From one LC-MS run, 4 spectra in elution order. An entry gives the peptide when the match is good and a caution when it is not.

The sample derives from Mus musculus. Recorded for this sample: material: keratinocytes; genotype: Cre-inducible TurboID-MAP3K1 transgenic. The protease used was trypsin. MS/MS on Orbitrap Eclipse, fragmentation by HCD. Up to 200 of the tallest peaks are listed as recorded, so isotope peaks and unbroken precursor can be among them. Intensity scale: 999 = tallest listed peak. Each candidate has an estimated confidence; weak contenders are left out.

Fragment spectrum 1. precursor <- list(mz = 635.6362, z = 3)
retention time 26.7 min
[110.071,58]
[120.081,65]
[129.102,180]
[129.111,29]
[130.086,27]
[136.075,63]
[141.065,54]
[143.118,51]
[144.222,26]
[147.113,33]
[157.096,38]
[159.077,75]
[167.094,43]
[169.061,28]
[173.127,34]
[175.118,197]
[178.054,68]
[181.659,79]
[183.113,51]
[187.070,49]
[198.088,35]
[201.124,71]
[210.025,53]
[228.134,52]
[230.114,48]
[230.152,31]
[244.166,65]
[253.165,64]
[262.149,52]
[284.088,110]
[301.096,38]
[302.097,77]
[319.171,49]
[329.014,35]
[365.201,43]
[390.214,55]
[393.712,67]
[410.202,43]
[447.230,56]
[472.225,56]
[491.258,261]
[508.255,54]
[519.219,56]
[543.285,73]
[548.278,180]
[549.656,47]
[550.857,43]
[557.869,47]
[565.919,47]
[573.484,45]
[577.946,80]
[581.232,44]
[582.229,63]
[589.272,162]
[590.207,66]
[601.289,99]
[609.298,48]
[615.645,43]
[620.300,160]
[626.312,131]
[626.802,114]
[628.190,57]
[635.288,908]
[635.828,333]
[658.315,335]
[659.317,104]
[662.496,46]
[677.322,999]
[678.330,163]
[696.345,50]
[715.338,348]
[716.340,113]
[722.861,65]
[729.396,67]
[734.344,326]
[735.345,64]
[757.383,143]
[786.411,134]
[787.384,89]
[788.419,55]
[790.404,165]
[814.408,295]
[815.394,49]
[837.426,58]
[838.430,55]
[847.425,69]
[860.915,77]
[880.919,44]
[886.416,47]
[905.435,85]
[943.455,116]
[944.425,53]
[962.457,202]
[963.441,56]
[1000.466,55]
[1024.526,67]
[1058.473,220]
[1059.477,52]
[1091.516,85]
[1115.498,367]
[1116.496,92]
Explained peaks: 175.118 y1 +R | 262.149 y2 +S | 390.214 y3 +Q | 491.258 y4 +T | 620.300 y5 +E | 677.322 y6 +G | 790.404 y7 +L | 905.435 y8 +D | 962.457 y9 +G | 1091.516 y10 +E | 543.285 b4 | 658.315 b5 +D | 715.338 b6 +G | 814.408 b7 +V | 943.455 b8 +E | 472.225 b8++ | 1000.466 b9 +G | 1115.498 b10 +D | 253.165 b2-NH3 | 786.411 a7 | 129.102 int GV-CO | 157.096 int GV | 159.077 int EG-CO | 169.061 int EG-H2O | 187.070 int EG | 230.114 int TQ | 284.088 int E[Carbamidomethyl]D-H2O | 302.097 int E[Carbamidomethyl]D | 659.317 b5 M+1 | 678.330 y6 M+1 | 716.340 b6 M+1 | 1116.496 b10 M+1
Best hit: LRSE[Carbamidomethyl]DGVEGDLGETQSR
Match confidence: 0.50
Runners-up: LRSED[Carbamidomethyl]GVEGDLGETQSR [0.10]; [Carbamidomethyl]-LRSEDGVEGDLGETQSR [0.10]
The fragments leave the site open.

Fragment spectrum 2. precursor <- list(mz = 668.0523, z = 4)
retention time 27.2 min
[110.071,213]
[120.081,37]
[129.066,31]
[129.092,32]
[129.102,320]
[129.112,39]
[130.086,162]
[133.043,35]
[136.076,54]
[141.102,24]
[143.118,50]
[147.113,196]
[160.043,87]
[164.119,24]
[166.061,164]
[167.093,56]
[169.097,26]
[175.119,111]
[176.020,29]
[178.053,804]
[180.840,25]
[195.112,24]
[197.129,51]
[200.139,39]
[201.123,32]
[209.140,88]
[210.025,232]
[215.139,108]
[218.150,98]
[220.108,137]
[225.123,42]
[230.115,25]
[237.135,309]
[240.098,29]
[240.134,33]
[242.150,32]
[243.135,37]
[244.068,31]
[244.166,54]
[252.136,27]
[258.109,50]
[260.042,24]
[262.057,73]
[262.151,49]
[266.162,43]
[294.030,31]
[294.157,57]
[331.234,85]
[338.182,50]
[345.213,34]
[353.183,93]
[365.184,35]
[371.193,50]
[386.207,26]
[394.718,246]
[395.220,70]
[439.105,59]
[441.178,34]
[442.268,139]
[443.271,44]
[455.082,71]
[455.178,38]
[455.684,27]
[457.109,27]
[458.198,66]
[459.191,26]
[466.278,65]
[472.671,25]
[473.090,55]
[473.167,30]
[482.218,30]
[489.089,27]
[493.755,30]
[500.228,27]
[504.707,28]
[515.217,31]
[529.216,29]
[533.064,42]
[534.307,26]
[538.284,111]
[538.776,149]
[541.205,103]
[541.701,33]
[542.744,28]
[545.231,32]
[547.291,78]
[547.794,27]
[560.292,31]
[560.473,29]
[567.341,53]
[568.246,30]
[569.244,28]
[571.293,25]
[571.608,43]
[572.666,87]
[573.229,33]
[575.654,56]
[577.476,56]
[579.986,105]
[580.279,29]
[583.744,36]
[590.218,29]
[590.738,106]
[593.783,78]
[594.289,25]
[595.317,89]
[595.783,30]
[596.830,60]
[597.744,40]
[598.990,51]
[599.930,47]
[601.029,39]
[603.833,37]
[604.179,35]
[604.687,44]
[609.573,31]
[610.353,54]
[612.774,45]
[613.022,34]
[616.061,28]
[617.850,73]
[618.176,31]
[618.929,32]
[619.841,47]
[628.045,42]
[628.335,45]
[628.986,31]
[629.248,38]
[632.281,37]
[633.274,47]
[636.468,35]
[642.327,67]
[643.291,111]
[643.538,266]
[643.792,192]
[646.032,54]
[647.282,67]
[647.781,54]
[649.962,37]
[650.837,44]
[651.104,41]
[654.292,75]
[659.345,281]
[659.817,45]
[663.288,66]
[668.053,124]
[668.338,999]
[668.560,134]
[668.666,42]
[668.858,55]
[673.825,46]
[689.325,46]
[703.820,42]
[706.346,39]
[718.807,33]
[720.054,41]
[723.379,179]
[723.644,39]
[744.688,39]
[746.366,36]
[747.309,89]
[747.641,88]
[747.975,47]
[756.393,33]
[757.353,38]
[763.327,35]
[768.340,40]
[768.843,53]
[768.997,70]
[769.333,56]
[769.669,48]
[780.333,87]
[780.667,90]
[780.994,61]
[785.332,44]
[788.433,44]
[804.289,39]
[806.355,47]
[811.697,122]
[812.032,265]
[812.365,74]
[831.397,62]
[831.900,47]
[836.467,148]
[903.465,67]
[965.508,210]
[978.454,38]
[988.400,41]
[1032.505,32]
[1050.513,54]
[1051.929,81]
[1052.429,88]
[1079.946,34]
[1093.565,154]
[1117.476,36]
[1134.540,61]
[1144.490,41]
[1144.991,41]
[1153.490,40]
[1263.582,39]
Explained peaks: 147.113 y1 +K | 218.150 y2 +A | 331.234 y3 +L | 788.433 y7 | 394.718 y7++ | 903.465 y8 +D | 1134.540 y10 +C[Carbamidomethyl]A | 1263.582 y11 +E | 632.281 y11++ | 831.397 y15++ | 768.997 y19+++ | 811.697 y20+++ +K | 643.291 y21++++ +H | 237.135 b2 +VH | 654.292 b5 +KEC[Carbamidomethyl] | 504.707 b7++ +C[Carbamidomethyl]H[Carbamidomethyl] | 590.738 b9++ +GD | 647.282 b10++ +L | 703.820 b11++ +L | 768.340 b12++ +E | 780.333 b19+++ | 129.102 y1-H2O | 130.086 y1-NH3 | 200.139 y2-H2O | 201.123 y2-NH3 | 386.207 y7-NH3++ | 1079.946 y18-NH3++ | 1144.490 y19-NH3++ | 209.140 a2 | 668.053 precursor++++ | 371.193 int ADLA | 458.198 int ADDR | 110.071 Imm-H | 129.112 Imm-R | 133.043 Imm-C(cam) | 395.220 y7++ M+1 | 643.538 y21++++ M+1 | 643.792 y21++++ M+2 | 647.781 b10++ M+1 | 768.843 b12++ M+1 | 769.333 y19+++ M+1 | 769.669 y19+++ M+2 | 780.667 b19+++ M+1 | 812.032 y20+++ M+1 | 812.365 y20+++ M+2 | 831.900 y15++ M+1 | 1144.991 y19-NH3++ M+1
Best hit: VHKEC[Carbamidomethyl]C[Carbamidomethyl]H[Carbamidomethyl]GDLLEC[Carbamidomethyl]ADDRADLAK
Match confidence: 0.35
Runners-up: VHKE[Carbamidomethyl]C[Carbamidomethyl]C[Carbamidomethyl]HGDLLEC[Carbamidomethyl]ADDRADLAK [0.20]; VHK[Carbamidomethyl]EC[Carbamidomethyl]C[Carbamidomethyl]HGDLLEC[Carbamidomethyl]ADDRADLAK [0.10]; VHKEC[Carbamidomethyl]C[Carbamidomethyl]HGD[Carbamidomethyl]LLEC[Carbamidomethyl]ADDRADLAK [0.05]
The fragments leave the site open.

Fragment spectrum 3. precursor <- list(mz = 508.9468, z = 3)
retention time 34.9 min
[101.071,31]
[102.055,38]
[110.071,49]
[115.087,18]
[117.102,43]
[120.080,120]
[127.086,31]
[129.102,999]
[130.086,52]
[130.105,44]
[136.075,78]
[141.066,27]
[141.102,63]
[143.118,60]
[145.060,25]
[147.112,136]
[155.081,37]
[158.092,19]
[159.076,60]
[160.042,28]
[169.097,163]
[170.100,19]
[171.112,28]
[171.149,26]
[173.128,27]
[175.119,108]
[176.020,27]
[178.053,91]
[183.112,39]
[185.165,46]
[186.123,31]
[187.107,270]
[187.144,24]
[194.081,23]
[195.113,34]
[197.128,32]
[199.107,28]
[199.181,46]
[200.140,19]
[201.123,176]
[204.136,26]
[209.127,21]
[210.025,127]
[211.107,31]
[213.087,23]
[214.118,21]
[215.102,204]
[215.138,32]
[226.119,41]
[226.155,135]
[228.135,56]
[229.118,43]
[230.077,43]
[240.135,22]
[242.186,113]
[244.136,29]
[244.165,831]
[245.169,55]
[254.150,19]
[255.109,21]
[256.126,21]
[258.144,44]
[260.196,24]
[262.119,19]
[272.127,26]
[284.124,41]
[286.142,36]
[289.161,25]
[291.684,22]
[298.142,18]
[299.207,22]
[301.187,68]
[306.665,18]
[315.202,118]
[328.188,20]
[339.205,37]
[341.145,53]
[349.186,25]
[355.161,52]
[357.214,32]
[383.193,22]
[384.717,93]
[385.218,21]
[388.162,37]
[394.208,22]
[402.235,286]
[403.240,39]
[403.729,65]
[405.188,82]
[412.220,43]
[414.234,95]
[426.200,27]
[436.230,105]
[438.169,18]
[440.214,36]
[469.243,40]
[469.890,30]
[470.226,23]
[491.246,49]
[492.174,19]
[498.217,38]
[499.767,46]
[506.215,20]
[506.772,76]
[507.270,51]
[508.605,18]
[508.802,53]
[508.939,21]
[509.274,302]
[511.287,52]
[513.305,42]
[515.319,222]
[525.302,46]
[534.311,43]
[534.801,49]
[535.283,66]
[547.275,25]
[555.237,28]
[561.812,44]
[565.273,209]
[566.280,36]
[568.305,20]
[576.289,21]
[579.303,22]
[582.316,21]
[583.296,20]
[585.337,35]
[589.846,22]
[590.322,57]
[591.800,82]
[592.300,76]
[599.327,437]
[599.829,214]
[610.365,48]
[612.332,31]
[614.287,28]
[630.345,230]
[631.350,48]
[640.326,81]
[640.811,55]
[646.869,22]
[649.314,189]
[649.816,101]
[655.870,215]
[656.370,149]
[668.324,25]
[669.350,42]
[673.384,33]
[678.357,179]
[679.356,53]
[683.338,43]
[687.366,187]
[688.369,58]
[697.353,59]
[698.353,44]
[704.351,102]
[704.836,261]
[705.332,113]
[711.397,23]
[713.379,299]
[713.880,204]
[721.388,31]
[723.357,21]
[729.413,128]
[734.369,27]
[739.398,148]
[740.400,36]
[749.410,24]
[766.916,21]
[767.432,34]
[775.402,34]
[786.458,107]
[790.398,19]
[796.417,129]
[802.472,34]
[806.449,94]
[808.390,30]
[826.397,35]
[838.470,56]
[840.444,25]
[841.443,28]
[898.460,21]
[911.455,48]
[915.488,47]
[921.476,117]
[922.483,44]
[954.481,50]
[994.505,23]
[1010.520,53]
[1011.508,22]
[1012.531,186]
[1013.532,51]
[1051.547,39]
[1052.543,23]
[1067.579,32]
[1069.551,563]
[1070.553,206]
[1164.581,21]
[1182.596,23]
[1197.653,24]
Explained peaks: 147.112 y1 +K | 244.165 y2 +P | 315.202 y3 +A | 402.235 y4 +S | 515.319 y5 +I | 630.345 y6 +D | 729.413 y7 +V | 915.488 y8 +E[Carbamidomethyl] | 1012.531 y9 +P | 506.772 y9++ | 1069.551 y10 +G | 535.283 y10++ | 1197.653 y11 +K | 599.327 y11++ | 655.870 y12++ +L | 713.379 y13++ +D | 215.102 b2 +VD | 328.188 b3 +L | 513.305 b5 +KG | 796.417 b7 +PE[Carbamidomethyl] | 1010.520 b9 +VD | 129.102 y1-H2O | 130.086 y1-NH3 | 226.155 y2-H2O | 612.332 y6-H2O | 711.397 y7-H2O | 898.460 y8-NH3 | 1051.547 y10-H2O | 590.322 y11-H2O++ | 646.869 y12-H2O++ | 187.107 a2 | 127.086 int GP-CO | 141.066 int SA-H2O | 141.102 int AP-CO | 155.081 int GP | 159.076 int SA | 169.097 int AP | 173.128 int IS-CO | 183.112 int IS-H2O | 186.123 int KG | 201.123 int IS | 229.118 int DL | 242.186 int LK | 258.144 int E[Carbamidomethyl]V-CO | 284.124 int PE[Carbamidomethyl] | 286.142 int E[Carbamidomethyl]V | 299.207 int LKG | 341.145 int GPE[Carbamidomethyl] | 357.214 int DLK | 383.193 int PE[Carbamidomethyl]V | 414.234 int DLKG | 440.214 int GPE[Carbamidomethyl]V | 469.243 int KGPE[Carbamidomethyl] | 498.217 int PE[Carbamidomethyl]VD | 130.105 y1-H2O M+1 | 170.100 int AP M+1 | 245.169 y2 M+1 | 403.240 y4 M+1 | 507.270 y9++ M+1 | 599.829 y11++ M+1 | 631.350 y6 M+1 | 656.370 y12++ M+1 | 713.880 y13++ M+1 | 1013.532 y9 M+1 | 1052.543 y10-H2O M+1 | 1070.553 y10 M+1
Best hit: VDLKGPE[Carbamidomethyl]VDISAPK
Match confidence: 0.45
Runners-up: VDLKGPEVD[Carbamidomethyl]ISAPK [0.30]
The fragments leave the site open.

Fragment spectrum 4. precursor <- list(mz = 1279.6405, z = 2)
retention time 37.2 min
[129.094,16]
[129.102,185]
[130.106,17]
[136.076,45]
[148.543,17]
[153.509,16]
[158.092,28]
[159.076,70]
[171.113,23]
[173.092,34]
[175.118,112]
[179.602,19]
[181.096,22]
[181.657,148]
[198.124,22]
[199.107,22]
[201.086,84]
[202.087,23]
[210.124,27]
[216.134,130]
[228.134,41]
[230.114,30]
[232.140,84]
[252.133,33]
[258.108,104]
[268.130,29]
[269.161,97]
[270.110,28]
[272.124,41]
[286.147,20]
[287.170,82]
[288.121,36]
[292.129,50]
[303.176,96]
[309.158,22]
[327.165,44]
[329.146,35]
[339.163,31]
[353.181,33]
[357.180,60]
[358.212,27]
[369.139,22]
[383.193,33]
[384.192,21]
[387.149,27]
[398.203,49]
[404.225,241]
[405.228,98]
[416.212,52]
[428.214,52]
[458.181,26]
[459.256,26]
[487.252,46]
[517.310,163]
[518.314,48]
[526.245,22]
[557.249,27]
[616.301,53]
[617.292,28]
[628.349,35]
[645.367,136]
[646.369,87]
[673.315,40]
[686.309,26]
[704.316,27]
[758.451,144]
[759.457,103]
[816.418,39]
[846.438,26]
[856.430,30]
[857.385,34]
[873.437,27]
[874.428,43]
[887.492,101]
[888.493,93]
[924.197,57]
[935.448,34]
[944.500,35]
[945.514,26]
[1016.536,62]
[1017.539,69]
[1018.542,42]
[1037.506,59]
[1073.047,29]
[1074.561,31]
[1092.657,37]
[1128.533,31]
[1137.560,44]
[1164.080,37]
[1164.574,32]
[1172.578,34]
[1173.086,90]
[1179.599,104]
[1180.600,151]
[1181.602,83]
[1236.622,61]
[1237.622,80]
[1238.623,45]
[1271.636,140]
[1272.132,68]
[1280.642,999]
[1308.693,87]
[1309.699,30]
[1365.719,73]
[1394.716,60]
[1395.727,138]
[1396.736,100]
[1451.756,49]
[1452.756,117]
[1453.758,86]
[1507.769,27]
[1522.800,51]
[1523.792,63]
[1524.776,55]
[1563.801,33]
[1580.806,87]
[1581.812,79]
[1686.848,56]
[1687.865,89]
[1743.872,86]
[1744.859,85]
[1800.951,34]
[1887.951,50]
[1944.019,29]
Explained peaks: 175.118 y1 +R | 232.140 y2 +G | 303.176 y3 +A | 404.225 y4 +T | 517.310 y5 +I | 645.367 y6 +Q | 758.451 y7 +L | 887.492 y8 +E | 1016.536 y9 +E | 1179.599 y10 +Y | 1394.716 y12 +SK | 1522.800 y13 +Q | 216.134 b2 +SK | 287.170 b3 +A | 416.212 b4 +E | 487.252 b5 +A | 673.315 b6 +E[Carbamidomethyl] | 873.437 b8 +SL | 1164.080 b20++ | 158.092 y1-NH3 | 286.147 y3-NH3 | 628.349 y6-NH3 | 198.124 b2-H2O | 199.107 b2-NH3 | 269.161 b3-H2O | 398.203 b4-H2O | 617.292 b11-H2O++ | 459.256 a5 | 230.114 int TAG | 272.124 int AEA | 369.139 int EAE[Carbamidomethyl]-H2O | 387.149 int EAE[Carbamidomethyl] | 136.076 Imm-Y | 405.228 y4 M+1 | 518.314 y5 M+1 | 646.369 y6 M+1 | 759.457 y7 M+1 | 888.493 y8 M+1 | 1017.539 y9 M+1 | 1018.542 y9 M+2 | 1164.574 b20++ M+1 | 1180.600 y10 M+1 | 1181.602 y10 M+2 | 1523.792 y13 M+1
Best hit: SKAEAE[Carbamidomethyl]SLYQSKYEELQITAGR
Match confidence: 0.70